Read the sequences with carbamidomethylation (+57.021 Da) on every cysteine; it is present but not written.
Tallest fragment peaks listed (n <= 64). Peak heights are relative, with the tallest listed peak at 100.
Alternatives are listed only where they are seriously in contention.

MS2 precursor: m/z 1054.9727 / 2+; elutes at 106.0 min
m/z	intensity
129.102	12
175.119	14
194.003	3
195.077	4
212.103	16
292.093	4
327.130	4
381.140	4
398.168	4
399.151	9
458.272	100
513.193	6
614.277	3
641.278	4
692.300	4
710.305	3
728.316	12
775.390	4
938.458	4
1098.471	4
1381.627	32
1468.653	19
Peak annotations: y1 175.12; y4 458.27; y7 775.39; y8 938.46; y9 1098.47; y11 1381.63; y12 1468.65; b2 212.10; b3 327.13; b4 398.17; b5 513.19; b6 641.28; b7 728.32; b2-NH3 195.08; b4-NH3 381.14; b7-H2O 710.31; PDAD internal 399.15; PDADKS internal 614.28
Sequence: NPDADKSPWCYTTDPSVR
Confidence: very strong, 99%
Modifications: only the fixed ones
Theoretical neutral mass: 2107.9269 Da
Intensity explained: 91%
Backbone bonds with an ion: 11 of 17
Observed mass: 2107.931 Da

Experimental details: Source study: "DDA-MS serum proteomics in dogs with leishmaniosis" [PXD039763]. Material from Canis lupus familiaris was analysed. Pooled serum digested with trypsin, optionally ProteoMiner-enriched or SCX-fractionated (100, 200, 400 mM NH4HCO3); iRT peptides added; nanoLC 120 min gradient, Q Exactive Plus DDA Top10. Sample conditions: material: serum; extract: SCX elution 100 mM NH4HCO3. Protein cleavage by trypsin.